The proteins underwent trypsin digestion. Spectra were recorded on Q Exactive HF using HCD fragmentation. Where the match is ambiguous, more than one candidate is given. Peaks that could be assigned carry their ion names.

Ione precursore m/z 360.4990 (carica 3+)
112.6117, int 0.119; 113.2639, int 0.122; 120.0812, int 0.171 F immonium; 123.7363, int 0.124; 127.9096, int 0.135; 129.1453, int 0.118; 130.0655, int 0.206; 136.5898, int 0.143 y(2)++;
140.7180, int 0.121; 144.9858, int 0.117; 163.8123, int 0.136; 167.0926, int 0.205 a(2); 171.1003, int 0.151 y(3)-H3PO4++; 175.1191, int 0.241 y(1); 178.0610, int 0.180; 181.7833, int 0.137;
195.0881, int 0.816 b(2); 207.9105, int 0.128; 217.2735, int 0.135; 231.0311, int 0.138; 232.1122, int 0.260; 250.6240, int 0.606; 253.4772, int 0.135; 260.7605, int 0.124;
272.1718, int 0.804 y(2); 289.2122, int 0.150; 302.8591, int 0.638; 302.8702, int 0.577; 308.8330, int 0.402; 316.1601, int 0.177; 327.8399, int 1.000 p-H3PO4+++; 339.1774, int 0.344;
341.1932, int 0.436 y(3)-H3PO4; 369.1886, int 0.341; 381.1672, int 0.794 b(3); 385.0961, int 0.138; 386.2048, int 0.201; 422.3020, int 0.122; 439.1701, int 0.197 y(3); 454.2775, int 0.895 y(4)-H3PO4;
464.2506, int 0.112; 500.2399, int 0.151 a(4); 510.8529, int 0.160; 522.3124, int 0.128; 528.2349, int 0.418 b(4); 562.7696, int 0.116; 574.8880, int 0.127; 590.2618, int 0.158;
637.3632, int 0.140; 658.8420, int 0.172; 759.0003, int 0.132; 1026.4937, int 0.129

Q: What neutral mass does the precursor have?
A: Evaluating 3 × (m/z − 1.00728) gives 1078.475 Da.

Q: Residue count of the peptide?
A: Its length is 8 residues.

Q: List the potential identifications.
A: GHWFLS(ph)PR
P(correct): 99%
Competing matches: none in contention

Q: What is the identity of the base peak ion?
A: m/z 327.8399 is identified as p-H3PO4+++, representing the whole peptide after loss of phosphoric acid.